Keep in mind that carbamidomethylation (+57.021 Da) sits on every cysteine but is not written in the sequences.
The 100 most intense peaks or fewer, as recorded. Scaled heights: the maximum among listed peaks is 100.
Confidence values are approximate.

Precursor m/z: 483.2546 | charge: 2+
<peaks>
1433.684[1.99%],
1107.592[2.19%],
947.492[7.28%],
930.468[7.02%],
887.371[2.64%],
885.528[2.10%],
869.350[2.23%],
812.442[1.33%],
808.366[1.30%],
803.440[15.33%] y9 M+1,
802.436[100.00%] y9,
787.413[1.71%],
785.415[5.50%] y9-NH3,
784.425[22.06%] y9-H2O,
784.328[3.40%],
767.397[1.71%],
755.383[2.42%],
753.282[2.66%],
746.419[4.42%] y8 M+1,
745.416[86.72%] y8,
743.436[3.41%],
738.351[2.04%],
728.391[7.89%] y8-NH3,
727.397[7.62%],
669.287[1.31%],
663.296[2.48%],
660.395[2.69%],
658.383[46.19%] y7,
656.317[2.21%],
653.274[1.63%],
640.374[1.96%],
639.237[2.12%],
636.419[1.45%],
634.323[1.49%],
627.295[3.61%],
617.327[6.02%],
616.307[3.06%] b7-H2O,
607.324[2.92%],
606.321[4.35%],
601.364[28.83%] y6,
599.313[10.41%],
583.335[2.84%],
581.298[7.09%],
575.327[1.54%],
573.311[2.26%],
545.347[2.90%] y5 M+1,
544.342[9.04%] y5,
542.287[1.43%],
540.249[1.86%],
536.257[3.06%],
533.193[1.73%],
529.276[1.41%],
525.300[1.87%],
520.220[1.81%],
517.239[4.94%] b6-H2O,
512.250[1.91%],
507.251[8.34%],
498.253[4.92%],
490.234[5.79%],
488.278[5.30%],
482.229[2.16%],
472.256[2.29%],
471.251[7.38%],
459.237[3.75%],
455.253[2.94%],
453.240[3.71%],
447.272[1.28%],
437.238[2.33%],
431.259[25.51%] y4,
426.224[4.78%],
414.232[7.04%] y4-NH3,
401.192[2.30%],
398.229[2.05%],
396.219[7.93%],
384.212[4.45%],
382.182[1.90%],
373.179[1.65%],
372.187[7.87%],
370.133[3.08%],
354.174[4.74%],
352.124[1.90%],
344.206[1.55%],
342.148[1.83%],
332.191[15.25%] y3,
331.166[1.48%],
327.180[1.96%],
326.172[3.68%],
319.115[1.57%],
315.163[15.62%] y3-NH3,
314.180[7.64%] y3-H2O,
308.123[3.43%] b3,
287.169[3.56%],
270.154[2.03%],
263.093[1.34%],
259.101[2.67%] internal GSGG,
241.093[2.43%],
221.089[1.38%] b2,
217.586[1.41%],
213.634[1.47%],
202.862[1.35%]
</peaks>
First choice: YGSGGLVQGK (99%)
Monoisotopic mass: 964.4978 Da; Error: -3.3 ppm; Matched intensity: 63%; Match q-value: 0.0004; Observed mass: 964.495 Da; Order not fixed by the main ion series: Q8-K10

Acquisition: The peptides result from digestion with trypsin. Note that the instrument was timsTOF Pro.